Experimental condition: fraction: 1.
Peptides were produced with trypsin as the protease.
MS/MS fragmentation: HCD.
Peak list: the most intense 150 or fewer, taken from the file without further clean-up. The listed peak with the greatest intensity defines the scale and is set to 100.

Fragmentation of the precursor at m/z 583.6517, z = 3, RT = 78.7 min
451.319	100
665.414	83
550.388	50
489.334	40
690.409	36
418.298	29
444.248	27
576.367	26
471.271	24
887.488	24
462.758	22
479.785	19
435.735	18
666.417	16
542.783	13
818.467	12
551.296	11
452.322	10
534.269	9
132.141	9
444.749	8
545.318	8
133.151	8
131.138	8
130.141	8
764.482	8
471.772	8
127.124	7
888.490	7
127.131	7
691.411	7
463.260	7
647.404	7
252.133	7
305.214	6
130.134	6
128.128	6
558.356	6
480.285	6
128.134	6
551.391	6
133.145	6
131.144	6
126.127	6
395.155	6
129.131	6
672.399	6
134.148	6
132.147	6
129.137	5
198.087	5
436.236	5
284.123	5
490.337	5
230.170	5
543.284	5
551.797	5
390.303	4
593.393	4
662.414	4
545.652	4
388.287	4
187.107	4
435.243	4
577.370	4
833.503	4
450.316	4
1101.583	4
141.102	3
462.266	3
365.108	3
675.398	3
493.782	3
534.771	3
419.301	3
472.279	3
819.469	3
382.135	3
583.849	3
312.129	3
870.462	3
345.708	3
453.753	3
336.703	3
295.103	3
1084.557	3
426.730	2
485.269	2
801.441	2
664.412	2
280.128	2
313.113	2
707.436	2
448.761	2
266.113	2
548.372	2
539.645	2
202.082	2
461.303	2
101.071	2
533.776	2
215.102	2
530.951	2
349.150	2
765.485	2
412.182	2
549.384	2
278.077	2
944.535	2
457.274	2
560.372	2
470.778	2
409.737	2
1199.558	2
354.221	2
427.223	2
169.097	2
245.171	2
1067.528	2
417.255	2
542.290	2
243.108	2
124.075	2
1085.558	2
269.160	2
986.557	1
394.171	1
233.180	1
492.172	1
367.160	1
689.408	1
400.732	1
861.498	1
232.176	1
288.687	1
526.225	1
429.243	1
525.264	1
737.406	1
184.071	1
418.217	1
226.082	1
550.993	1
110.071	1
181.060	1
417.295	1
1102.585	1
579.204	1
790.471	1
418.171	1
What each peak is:
| m/z | ion |
|---|---|
| 451.319 | y1 |
| 550.388 | y2 |
| 665.414 | y3 |
| 764.482 | y4 |
| 418.298 | b1 |
| 489.334 | b2 |
| 576.367 | b3 |
| 690.409 | b4 |
| 818.467 | b5 |
| 1199.558 | b8 |
| 647.404 | y3-H2O |
| 833.503 | y5-H3PO4 |
| 417.255 | y5-H3PO4++ |
| 558.356 | b3-H2O |
| 672.399 | b4-H2O |
| 801.441 | b5-NH3 |
| 887.488 | b6-H3PO4 |
| 986.557 | b7-H3PO4 |
| 1101.583 | b8-H3PO4 |
| 390.303 | a1 |
| 548.372 | a3 |
| 662.414 | a4 |
| 790.471 | a5 |
| 550.993 | precursor-H3PO4+++ |
| 184.071 | SN-H2O internal |
| 187.107 | VD-CO internal |
| 202.082 | SN internal |
| 215.102 | VD internal |
| 243.108 | NQ internal |
| 101.071 | immonium Q |
| 305.214 | tag ion |
| 126.127 | reporter |
| 127.124 | reporter |
| 127.131 | reporter |
| 128.128 | reporter |
| 128.134 | reporter |
| 129.131 | reporter |
| 129.137 | reporter |
| 130.134 | reporter |
| 130.141 | reporter |
| 131.138 | reporter |
| 131.144 | reporter |
| 132.141 | reporter |
| 132.147 | reporter |
| 133.145 | reporter |
| 133.151 | reporter |
| 134.148 | reporter |
| 419.301 | b1 isotope |
| 452.322 | y1 isotope |
| 490.337 | b2 isotope |
| 551.391 | y2 isotope |
| 577.370 | b3 isotope |
| 666.417 | y3 isotope |
| 691.411 | b4 isotope |
| 765.485 | y4 isotope |
| 819.469 | b5 isotope |
| 888.490 | b6-H3PO4 isotope |
| 1102.585 | b8-H3PO4 isotope |
Ranking:
  [TMTpro]-IASNQS[Phospho]VDVK[TMTpro]: 99%
PTMs: a TMTpro tag on the N-terminus, phosphorylation on S6 and a TMTpro tag on K10
Chemical formula: C60[13C]14H128N15[15N]4O26P
Calculated mass: 1747.9367 Da
Precursor error: -1.9 ppm
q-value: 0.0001